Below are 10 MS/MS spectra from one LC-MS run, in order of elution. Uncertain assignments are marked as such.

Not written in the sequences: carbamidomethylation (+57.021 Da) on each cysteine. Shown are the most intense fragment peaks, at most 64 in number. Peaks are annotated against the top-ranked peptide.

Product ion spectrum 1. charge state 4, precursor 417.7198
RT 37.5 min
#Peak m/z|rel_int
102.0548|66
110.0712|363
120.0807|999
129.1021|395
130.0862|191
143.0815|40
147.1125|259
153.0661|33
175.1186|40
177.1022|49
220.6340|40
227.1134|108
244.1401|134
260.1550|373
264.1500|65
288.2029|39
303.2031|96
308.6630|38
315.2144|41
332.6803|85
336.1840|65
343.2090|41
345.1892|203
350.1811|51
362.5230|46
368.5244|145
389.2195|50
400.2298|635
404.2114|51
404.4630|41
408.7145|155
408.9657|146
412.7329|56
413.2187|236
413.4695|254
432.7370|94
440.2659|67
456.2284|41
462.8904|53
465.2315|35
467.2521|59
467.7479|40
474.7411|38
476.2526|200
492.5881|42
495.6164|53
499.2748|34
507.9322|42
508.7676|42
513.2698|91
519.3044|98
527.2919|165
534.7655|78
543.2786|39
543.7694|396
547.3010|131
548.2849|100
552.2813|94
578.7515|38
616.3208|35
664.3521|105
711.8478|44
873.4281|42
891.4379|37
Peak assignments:
147.1125	y1 +K
303.2031	y3 +GV
440.2659	y4 +H
220.6340	y4 2+
527.2919	y5 +S
264.1500	y5 2+
664.3521	y6 +H
332.6803	y6 2+
389.2195	y7 2+ +L
432.7370	y8 2+ +S
476.2526	y9 2+ +S
244.1401	b2 +SR
343.2090	b3 +V
400.2298	b4 +G
547.3010	b5 +F
616.3208	b6 +S[Dehydrated]
308.6630	b6 2+
891.4379	b9 +TSS
711.8478	b14 2+
129.1021	y1-H2O
130.0862	y1-NH3
467.2521	y9-H2O 2+
552.2813	y11-H2O 2+
227.1134	b2-NH3
350.1811	b7-H2O 2+
873.4281	b9-H2O
315.2144	a3
519.3044	a5
413.2187	precursor-H2O 4+
413.4695	precursor-NH3 4+
110.0712	immonium H
120.0807	immonium F
Peptide call: SRVGFS[Dehydrated]TSSLHSHGVK 0.60; SRVGFST[Dehydrated]SSLHSHGVK 0.20; SRVGFSTS[Dehydrated]SLHSHGVK 0.05
The doubt is over which residue is modified.

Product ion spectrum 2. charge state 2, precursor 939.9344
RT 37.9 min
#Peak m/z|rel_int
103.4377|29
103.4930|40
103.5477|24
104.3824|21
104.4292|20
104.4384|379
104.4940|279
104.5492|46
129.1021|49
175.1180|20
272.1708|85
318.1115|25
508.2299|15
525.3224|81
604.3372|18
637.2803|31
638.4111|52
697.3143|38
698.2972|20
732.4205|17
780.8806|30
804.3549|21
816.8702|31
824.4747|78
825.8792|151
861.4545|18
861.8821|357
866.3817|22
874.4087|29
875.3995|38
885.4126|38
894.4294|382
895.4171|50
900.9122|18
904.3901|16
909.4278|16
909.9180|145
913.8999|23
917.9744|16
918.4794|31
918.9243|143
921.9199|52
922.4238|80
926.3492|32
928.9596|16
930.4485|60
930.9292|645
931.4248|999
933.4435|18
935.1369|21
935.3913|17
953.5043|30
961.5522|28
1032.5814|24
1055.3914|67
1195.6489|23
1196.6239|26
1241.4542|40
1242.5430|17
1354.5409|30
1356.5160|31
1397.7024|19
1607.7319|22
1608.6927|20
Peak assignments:
604.3372	y5
961.5522	y8 +TQK
1032.5814	y9 +A
1195.6489	y10 +Y
1397.7024	y12 +SD
780.8806	y13 2+ +Y
318.1115	b3 +MGE
866.3817	b15 2+
129.1021	y1-H2O
930.4485	precursor-H2O 2+
930.9292	precursor-NH3 2+
931.4248	precursor-NH3 2+ iso1
Peptide call: MGEYSDYATQKARETK via the M+1 peak 0.80

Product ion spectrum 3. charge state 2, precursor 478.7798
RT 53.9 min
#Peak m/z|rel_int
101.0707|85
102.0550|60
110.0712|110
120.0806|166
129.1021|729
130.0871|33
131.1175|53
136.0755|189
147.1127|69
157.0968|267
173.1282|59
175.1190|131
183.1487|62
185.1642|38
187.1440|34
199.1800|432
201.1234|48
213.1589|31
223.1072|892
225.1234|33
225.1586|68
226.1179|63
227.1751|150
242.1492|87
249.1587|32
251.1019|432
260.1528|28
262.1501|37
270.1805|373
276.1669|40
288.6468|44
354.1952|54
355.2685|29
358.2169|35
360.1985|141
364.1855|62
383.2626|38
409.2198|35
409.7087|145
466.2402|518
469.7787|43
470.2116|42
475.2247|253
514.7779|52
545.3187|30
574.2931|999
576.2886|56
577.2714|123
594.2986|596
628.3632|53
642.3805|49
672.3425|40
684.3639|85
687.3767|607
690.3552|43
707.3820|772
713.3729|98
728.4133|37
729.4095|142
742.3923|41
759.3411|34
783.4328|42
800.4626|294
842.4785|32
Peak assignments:
175.1190	y1 +R
360.1985	y3 +NA
475.2247	y4 +N[Deamidated]
574.2931	y5 +V
687.3767	y6 +I
800.4626	y7 +L
157.0968	b2 +GV
270.1805	b3 +L
383.2626	b4 +I
783.4328	y7-NH3
129.1021	a2
355.2685	a4
Peptide call: GVLIVN[Deamidated]NAR 0.99
Backbone bonds with an ion: 6 of 8
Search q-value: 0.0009

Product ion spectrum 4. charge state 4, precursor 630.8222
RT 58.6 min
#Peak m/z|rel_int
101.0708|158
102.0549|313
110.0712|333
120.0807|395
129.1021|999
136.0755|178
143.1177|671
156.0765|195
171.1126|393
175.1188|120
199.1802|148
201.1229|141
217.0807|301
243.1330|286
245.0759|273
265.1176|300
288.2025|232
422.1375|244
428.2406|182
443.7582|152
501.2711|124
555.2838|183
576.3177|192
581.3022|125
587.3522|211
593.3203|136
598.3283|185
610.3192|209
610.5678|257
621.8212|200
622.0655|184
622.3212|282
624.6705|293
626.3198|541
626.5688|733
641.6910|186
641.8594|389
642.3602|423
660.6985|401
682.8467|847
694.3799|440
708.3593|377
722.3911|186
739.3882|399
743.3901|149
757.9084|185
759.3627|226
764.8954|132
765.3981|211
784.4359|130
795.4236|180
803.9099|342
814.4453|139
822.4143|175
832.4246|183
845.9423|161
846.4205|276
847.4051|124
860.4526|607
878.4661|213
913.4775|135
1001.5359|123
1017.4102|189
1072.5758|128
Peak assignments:
175.1188	y1 +R
288.2025	y2 +L
587.3522	y5 +GLE
443.7582	y9 2+
1001.5359	y10 +N[Deamidated]
501.2711	y10 2+
1072.5758	y11 +A
641.8594	y13 2+ +PL
428.2406	y13 3+
576.3177	y17 3+
641.6910	y19 3+ +PV
660.6985	y20 3+ +G
694.3799	y21 3+ +T
743.3901	y22 3+ +M[Oxidation]
422.1375	b3-H2O
102.0549	a1
265.1176	a2
626.3198	precursor-H2O 4+
626.5688	precursor-NH3 4+
110.0712	immonium H
136.0755	immonium Y
642.3602	y13 2+ iso1
Peptide call: EYM[Oxidation]TGPVHGIHPLAN[Deamidated]GGGKGLELR 0.98
Backbone bonds with an ion: 12 of 23
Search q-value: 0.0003

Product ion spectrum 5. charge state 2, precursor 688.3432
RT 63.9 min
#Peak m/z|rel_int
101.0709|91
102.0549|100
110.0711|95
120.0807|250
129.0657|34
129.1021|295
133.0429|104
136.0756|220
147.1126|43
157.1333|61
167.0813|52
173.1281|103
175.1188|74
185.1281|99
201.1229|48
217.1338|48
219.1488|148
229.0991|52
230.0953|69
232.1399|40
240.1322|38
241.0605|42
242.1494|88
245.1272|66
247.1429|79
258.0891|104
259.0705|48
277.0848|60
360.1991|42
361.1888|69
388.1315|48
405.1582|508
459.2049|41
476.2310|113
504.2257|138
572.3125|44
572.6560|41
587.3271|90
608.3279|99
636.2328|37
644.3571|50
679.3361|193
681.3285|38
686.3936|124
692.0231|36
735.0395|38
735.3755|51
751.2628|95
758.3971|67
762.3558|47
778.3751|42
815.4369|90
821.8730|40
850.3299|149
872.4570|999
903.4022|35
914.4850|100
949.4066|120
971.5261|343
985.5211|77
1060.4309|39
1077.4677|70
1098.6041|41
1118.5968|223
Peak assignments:
175.1188	y1 +R
644.3571	y5
758.3971	y6 +N
914.4850	y8 +GV
985.5211	y9 +A
1098.6041	y10 +I
277.0848	b2 +EM[Oxidation]
102.0549	a1
679.3361	precursor-NH3 2+
133.0429	immonium C(cam)
Peptide call: EM[Oxidation]IAGVNPCVIR via the M+1 peak 0.65

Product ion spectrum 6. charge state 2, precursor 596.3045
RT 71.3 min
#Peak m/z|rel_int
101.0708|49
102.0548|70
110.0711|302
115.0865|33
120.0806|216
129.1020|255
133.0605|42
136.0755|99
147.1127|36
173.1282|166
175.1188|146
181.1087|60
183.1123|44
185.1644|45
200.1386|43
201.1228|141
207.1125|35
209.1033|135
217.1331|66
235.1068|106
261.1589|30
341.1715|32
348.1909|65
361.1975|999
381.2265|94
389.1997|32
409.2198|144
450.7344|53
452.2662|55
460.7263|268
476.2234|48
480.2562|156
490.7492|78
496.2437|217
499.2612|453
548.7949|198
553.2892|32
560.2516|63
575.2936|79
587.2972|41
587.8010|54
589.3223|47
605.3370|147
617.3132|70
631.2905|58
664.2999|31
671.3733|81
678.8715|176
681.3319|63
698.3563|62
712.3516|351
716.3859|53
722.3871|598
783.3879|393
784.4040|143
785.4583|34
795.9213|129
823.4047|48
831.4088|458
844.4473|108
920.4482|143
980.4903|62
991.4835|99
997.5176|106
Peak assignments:
175.1188	y1 +R
361.1975	y2 +W
476.2234	y3 +D
575.2936	y4 +V
712.3516	y5 +H
783.3879	y6 +A
920.4482	y7 +H
460.7263	y7 2+
991.4835	y8 +A
496.2437	y8 2+
201.1228	b2 +SL
409.2198	b4 +AH
480.2562	b5 +A
617.3132	b6 +H
716.3859	b7 +V
831.4088	b8 +D
183.1123	b2-H2O
173.1282	a2
381.2265	a4
589.3223	a6
587.2972	precursor-H2O 2+
181.1087	int AH-CO
209.1033	int AH
110.0711	immonium H
587.8010	precursor-H2O 2+ iso1
Peptide call: SLAHAHVDWR 0.99
Backbone bonds with an ion: 8 of 9
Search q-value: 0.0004
Cleavage: one end was not made by the enzyme

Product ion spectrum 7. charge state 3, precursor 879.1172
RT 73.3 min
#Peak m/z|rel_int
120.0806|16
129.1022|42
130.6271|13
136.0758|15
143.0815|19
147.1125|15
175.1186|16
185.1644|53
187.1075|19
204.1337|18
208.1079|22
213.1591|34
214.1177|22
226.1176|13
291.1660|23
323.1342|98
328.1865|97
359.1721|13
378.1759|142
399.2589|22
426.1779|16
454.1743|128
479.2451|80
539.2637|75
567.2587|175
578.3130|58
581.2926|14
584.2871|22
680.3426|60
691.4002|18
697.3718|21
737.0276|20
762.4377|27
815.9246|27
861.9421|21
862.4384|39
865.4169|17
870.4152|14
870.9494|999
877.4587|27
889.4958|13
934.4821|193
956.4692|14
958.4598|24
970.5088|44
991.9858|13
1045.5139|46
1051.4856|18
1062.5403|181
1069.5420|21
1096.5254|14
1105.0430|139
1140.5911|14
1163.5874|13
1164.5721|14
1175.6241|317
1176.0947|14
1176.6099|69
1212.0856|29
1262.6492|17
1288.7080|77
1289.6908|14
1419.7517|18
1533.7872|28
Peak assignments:
147.1125	y1 +K
691.4002	y6
889.4958	y8 +PT
584.2871	y10 2+ +N[Deamidated]Y
1069.5420	y19 2+
1176.0947	y22 2+ +GGV
143.0815	b2 +AA
214.1177	b3 +A
129.1022	y1-H2O
581.2926	b8-H2O
136.0758	immonium Y
Peptide call: AAAAGGVTTVVDMPLNN[Deamidated]YPTTVSKEK 0.35; AAAAGGVTTVVDMPLN[Deamidated]NYPTTVSKEK 0.25; AAAAGGVTTVVDMPLNNYPTTVSKEK via the M+1 peak 0.10
Either deamidation, or the instrument picked a heavier isotope.

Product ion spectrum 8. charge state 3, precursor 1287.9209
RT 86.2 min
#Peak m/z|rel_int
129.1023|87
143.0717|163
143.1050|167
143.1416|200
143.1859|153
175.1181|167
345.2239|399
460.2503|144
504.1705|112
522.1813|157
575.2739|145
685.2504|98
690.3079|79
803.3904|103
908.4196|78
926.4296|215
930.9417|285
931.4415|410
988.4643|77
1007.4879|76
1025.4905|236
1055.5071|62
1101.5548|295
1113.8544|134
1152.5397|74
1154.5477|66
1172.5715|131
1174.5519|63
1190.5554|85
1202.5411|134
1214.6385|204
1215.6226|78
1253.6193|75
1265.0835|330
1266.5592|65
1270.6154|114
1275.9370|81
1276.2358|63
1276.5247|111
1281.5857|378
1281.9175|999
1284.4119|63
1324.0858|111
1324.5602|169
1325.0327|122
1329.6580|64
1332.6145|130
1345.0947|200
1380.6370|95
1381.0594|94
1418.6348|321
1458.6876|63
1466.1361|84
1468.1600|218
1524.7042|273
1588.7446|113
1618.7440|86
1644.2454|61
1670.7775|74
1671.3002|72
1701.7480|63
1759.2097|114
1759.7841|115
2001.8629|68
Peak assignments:
175.1181	y1 +R
345.2239	y3 +GI
460.2503	y4 +D
575.2739	y5 +D
690.3079	y6 +D
803.3904	y7 +I
931.4415	y8 +Q
1101.5548	y10 +GI
1214.6385	y11 +I
1329.6580	y12 +D
1458.6876	y13 +E
1618.7440	y14 +C
930.9417	y16 2+ +NK
988.4643	y17 2+ +D
1152.5397	y20 2+ +QAE
1265.0835	y22 2+ +PQ
1345.0947	y23 2+ +C
1418.6348	y24 2+ +F
1468.1600	y25 2+ +V
1524.7042	y26 2+ +L
1588.7446	y27 2+ +K
522.1813	b4
685.2504	b5 +Y
926.4296	b7 +KL
1025.4905	b8 +V
1172.5715	b9 +F
1332.6145	b10 +C
1266.5592	b20 2+
504.1705	b4-H2O
908.4196	b7-H2O
1007.4879	b8-H2O
1154.5477	b9-H2O
1281.5857	precursor-H2O 3+
1281.9175	precursor-NH3 3+
Peptide call: EYNDYKLVFCPQQAEDNKCEDIGIQIDDDGIR via the M+1 peak 0.99
Backbone bonds with an ion: 22 of 31
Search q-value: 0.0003

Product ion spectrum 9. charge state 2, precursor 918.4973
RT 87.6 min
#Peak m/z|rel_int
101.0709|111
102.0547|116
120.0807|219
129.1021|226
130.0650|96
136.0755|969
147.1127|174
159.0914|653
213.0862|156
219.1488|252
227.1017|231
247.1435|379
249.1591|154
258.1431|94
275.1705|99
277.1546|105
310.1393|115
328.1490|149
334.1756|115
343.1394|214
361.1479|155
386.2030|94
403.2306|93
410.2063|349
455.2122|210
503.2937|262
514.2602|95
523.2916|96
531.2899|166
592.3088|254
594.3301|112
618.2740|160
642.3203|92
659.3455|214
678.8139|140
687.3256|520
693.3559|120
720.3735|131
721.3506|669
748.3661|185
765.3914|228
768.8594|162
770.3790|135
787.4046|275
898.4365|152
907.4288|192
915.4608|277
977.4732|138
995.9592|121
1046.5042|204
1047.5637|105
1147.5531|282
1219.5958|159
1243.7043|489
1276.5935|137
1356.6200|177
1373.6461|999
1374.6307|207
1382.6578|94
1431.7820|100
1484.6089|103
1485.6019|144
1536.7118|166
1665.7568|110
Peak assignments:
147.1127	y1 +K
592.3088	y5
693.3559	y6 +T
1243.7043	y11
1431.7820	y13 +ST
277.1546	b2 +LY
334.1756	b3 +G
129.1021	y1-H2O
249.1591	a2
101.0709	immonium Q
120.0807	immonium F
136.0755	immonium Y
Peptide call: LYGASTPVLQLTPSNFK 0.90
Backbone bonds with an ion: 7 of 16
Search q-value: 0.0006
Cleavage: one end was not made by the enzyme

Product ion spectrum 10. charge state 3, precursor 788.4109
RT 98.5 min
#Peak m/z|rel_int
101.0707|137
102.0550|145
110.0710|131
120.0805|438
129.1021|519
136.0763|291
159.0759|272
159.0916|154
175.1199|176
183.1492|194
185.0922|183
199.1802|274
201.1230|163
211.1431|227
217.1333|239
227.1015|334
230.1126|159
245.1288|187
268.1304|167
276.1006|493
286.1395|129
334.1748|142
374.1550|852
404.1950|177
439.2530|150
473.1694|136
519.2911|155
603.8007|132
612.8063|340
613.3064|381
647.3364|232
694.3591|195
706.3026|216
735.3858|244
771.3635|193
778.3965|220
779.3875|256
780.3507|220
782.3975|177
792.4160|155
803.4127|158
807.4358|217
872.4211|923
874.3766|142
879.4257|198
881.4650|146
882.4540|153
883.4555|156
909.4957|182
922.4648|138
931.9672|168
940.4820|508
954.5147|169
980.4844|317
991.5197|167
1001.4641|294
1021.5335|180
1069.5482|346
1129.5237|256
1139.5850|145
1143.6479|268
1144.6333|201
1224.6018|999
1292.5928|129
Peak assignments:
175.1199	y1 +R
519.2911	y5
647.3364	y6 +Q
778.3965	y7 +M
879.4257	y8 +T
980.4844	y9 +T
1224.6018	y11 +PF
612.8063	y11 2+
954.5147	y18 2+
735.3858	y22 3+
159.0759	b2 +SA
230.1126	b3 +A
940.4820	b11
245.1288	y2-NH3
603.8007	y11-H2O 2+
922.4648	b11-H2O
1021.5335	b12-H2O
782.3975	precursor-NH3 3+
268.1304	int GVE-H2O
286.1395	int GVE
101.0707	immonium Q
102.0550	immonium E
120.0805	immonium F
613.3064	y11 2+ iso1
Peptide call: SAAPAGVELGSVVPFTTMQSAVSR via the M+1 peak 0.90
Backbone bonds with an ion: 11 of 23
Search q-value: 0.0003

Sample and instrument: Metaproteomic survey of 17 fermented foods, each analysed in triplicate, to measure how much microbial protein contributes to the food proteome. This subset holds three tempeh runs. Recorded for this sample: material: tempeh; extract: SDS lysate, S-Trap tryptic peptides. The digestion used trypsin. The peptide ions were fragmented by HCD; the mass spectrometer was Orbitrap Exploris 480.